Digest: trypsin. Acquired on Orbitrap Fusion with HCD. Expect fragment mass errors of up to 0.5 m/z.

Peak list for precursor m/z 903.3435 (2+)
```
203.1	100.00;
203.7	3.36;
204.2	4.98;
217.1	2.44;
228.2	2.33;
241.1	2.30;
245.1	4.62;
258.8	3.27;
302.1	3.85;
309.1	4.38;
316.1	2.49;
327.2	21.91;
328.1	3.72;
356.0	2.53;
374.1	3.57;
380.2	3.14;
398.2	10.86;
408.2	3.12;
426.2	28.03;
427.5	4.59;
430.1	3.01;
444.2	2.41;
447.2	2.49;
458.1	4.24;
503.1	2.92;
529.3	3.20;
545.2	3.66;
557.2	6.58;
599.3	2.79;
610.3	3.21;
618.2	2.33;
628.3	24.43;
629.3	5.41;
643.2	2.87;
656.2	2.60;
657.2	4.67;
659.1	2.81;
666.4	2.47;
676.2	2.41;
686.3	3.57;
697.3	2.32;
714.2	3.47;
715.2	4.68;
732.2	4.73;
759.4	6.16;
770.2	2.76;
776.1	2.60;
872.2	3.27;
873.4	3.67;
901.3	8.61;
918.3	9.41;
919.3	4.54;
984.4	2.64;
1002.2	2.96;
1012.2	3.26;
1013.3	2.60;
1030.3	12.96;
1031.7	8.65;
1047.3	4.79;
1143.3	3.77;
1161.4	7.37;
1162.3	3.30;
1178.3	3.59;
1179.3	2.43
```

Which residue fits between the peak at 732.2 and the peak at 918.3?
They sit 186.1 apart, and that matches tryptophan (W) (residue mass 186.1).

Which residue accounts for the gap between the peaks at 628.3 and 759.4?
The residue mass of methionine (M) is 131.0, which matches the gap of 131.1.

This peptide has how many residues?
16 residues long.

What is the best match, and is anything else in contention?
* DEEEDNWEMPGGDVPS (0.99)

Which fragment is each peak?
y2 at 203.1, y3 at 302.1, y7 at 628.3, y8 at 759.4, b2 at 245.1, b3 at 374.1, b4 at 503.1, b5 at 618.2, b6 at 732.2, b7 at 918.3, b8 at 1047.3, b9 at 1178.3, y7-H2O at 610.3, b3-H2O at 356.0, b6-H2O at 714.2, b6-NH3 at 715.2, b7-NH3 at 901.3, b8-NH3 at 1030.3, b9-NH3 at 1161.4, a2 at 217.1, y7 isotope at 629.3, b7 isotope at 919.3, b9-NH3 isotope at 1162.3, b9 isotope at 1179.3

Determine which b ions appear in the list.
b2, b3, b4, b5, b6, b7, b8 and b9.

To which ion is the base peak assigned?
It is y2 at m/z 203.1: the last 2 residues (PS), charge 1+.

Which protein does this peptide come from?
(thale cress) hypothetical protein (AT9943_LOCUS12176, A0A7G2ENT5), residues 168 to 183; it is shared, with other genes numbering 1.

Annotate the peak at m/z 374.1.
m/z 374.1 = b3; the first 3 residues (DEE), charge 1+.